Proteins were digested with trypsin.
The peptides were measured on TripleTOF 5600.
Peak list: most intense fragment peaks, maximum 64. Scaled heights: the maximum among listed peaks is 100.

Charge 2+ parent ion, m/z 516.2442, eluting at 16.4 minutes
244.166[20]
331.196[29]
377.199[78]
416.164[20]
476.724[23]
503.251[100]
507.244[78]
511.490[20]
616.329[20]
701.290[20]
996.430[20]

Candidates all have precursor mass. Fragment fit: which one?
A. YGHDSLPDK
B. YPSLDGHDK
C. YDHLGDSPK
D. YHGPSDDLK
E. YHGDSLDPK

C
Matched b and y ions stand at 0 for A, 0 for B, 7 for C, 0 for D and 1 for E.

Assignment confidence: confident
Marked peaks:
503.251	y5
507.244	parent-H2O^2
377.199	y7^2
331.196	y3
244.166	y2
416.164	b3
616.329	y6
701.290	b6